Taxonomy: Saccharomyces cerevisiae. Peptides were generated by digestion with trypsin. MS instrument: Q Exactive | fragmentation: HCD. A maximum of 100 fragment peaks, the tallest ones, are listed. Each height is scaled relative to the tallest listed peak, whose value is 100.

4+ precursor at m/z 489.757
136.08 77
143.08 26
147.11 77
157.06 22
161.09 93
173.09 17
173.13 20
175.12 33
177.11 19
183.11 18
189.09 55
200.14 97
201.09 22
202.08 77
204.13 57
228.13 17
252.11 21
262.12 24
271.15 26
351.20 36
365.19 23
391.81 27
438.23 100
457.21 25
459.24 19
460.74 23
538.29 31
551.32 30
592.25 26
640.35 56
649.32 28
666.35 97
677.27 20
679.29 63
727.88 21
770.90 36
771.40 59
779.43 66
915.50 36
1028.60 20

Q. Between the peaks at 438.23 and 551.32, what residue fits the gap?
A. The observed gap, 113.09, agrees with the residue mass of leucine or isoleucine (L/I), 113.08.

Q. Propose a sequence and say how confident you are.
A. TSNLNFNHIINHLSFGK 99%

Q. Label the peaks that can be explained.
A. 147.11 is y(1)+, 161.09 is a(2)+, 189.09 is b(2)+, 204.13 is y(2)+, 351.20 is y(3)+, 365.19 is NHI internal, 438.23 is y(4)+, 551.32 is y(5)+, 640.35 is y(11)++, 770.90 is y(13)++, 771.40 is y(13)++ iso1, 915.50 is y(8)+

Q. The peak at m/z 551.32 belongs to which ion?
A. Ion: y(5)+. m/z: 551.32. Corresponds to the last 5 residues (LSFGK), charge 1+.